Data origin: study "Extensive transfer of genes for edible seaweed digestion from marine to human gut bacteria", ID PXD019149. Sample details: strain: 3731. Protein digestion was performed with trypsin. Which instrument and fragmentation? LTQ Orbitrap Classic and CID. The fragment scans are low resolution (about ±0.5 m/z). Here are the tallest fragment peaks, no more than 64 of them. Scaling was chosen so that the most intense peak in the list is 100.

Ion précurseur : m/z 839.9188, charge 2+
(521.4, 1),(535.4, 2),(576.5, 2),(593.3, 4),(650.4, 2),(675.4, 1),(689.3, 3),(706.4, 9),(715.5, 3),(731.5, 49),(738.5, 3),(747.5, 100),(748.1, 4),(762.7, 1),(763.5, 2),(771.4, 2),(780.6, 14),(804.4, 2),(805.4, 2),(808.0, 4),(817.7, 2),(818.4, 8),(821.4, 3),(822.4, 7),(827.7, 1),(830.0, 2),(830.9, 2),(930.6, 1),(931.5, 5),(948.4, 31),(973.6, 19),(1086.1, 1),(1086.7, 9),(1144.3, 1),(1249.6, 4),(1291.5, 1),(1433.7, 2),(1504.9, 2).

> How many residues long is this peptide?
15 residues in total.

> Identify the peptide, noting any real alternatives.
* ANPM[Oxidation]YLELPVM[Oxidation]AAAR - 99%

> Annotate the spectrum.
* 731.5 = y7
* 973.6 = y9
* 1086.7 = y10
* 1249.6 = y11
* 747.5 = y13 2+
* 593.3 = b5
* 706.4 = b6
* 948.4 = b8
* 1433.7 = b13
* 738.5 = y13-H2O 2+
* 689.3 = b6-NH3
* 818.4 = b7-NH3
* 931.5 = b8-NH3

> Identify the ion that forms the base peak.
m/z 747.5 is assigned as y13 2+, that is, the last 13 residues (PMYLELPVMAAAR), charge 2+.